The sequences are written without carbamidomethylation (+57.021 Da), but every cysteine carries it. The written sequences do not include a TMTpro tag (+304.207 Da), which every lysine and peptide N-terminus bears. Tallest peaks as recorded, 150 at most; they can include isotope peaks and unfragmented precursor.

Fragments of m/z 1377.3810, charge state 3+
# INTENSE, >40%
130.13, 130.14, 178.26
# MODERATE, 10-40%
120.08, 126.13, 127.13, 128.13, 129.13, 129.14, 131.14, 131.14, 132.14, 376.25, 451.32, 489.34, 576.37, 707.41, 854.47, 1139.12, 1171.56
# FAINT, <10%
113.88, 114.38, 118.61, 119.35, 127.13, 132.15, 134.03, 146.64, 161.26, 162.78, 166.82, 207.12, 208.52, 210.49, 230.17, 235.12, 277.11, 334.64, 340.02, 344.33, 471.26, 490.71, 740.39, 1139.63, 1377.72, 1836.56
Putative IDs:
- ALSMFSDDFGSFMLPHSEPLAFPARPGGQGNIK: highly likely
Mods: only the fixed ones
Elemental formula: C175[13C]14H287N43[15N]4O52S2
Monoisotopic mass: 4129.1051 Da
Explained intensity: 62%
Bonds covered: 8 of 32
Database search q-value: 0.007
Source protein: Heat shock protein beta-7 (Hspb7, P35385)
Protein's organism: Mus musculus
Order not fixed by the main ion series: S6-D8, F9-L14, P15-I32
Explained peaks: 130.13 reporter ion, 130.14 reporter ion, 129.14 reporter ion, 129.13 reporter ion, 127.13 reporter ion, 131.14 reporter ion, 707.41 b4, 376.25 b1, 489.34 b2, 1139.12 y19++, 126.13 reporter ion, 576.37 b3, 854.47 b5, 128.13 reporter ion, 131.14 reporter ion, 451.32 y1, 132.14 reporter ion, 1171.56 b8, 120.08 immonium F, 127.13 reporter ion, 1139.63 y19++ M+1, 132.15 reporter ion

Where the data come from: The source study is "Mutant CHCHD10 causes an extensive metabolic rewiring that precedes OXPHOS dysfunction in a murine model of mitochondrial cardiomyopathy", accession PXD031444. Sample organism: Mus musculus. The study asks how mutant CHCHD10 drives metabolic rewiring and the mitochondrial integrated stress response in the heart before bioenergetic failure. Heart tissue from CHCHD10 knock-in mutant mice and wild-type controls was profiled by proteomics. Protease: trypsin. The spectra come from Orbitrap Fusion Lumos, and fragmentation was by HCD.